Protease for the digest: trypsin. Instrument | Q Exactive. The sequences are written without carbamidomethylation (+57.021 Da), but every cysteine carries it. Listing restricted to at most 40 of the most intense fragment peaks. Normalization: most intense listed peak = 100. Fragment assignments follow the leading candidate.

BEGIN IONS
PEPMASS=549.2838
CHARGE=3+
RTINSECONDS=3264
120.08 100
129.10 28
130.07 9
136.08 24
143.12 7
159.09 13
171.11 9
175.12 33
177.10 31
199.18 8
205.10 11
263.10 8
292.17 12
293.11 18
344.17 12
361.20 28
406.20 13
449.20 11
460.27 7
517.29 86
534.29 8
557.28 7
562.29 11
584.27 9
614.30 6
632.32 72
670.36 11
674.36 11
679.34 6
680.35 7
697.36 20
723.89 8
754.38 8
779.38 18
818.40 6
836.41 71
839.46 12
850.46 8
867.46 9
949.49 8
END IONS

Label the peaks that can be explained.
120.08: Imm-F | 136.08: Imm-Y | 143.12: int LG-CO | 159.09: Imm-W | 171.11: int LG | 175.12: y1 | 177.10: int GF-CO | 205.10: int GF | 263.10: int FD | 292.17: b2 | 293.11: int YE | 344.17: y2-NH3 | 361.20: y2 | 406.20: int YEI | 460.27: y3 | 517.29: y4 | 534.29: int KYEI | 584.27: b4 | 614.30: y5-H2O | 632.32: y5 | 679.34: b5-H2O | 697.36: b5 | 779.38: y6 | 818.40: y7-H2O | 836.41: y7 | 839.46: a7 | 867.46: b7 | 949.49: y8

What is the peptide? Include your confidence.
YKYEILGFDGVWR
Est. probability: 99%

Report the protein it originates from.
1,4-alpha-glucan branching enzyme GlgB (glgB, Q0RDE2), residues 272 to 284.